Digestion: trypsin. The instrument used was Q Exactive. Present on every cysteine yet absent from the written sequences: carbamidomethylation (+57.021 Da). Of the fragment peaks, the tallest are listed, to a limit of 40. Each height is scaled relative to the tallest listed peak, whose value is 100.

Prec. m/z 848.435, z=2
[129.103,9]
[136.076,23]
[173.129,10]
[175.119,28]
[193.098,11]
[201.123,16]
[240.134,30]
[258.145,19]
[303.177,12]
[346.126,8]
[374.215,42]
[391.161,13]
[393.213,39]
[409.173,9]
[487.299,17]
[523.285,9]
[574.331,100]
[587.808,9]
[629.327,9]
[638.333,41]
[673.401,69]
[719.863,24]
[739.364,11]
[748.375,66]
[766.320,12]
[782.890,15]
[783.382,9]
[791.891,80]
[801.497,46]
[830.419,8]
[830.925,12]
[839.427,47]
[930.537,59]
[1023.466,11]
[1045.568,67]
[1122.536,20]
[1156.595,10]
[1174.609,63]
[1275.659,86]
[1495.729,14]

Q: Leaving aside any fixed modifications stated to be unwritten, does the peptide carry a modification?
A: No, nothing to report.

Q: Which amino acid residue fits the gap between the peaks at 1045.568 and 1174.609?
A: They sit 129.041 apart, and that matches glutamate (E) (residue mass 129.043).

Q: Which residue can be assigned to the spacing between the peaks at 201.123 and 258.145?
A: The difference is 57.022, which corresponds to glycine (G), residue mass 57.021.

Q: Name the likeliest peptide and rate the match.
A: LSGYTEDEKVSIAQR
Match probability: 99%

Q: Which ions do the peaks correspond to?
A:
- 136.076: imm Y
- 173.129: a2
- 175.119: y1
- 201.123: b2
- 240.134: b3-H2O
- 258.145: b3
- 303.177: y2
- 346.126: int. TED
- 374.215: y3
- 409.173: int. SGYT
- 487.299: y4
- 523.285: y9++
- 574.331: y5
- 587.808: y10++
- 629.327: y11-H2O++
- 638.333: y11++
- 673.401: y6
- 719.863: y12++
- 739.364: y13-H2O++
- 748.375: y13++
- 766.320: b7
- 782.890: y14-H2O++
- 783.382: y14-NH3++
- 791.891: y14++
- 801.497: y7
- 839.427: precursor-H2O++
- 930.537: y8
- 1023.466: b9
- 1045.568: y9
- 1122.536: b10
- 1156.595: y10-H2O
- 1174.609: y10
- 1275.659: y11
- 1495.729: y13

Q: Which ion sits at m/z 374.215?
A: It is y3 at m/z 374.215: the last 3 residues (AQR), charge 1+.

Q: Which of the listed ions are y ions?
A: y1, y2, y3, y4, y5, y6, y7, y8, y9, y10, y11, y12, y13 and y14.

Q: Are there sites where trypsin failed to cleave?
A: Yes, 1: after K9.

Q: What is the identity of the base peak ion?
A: m/z 574.331 is assigned as y5, that is, the last 5 residues (SIAQR), charge 1+.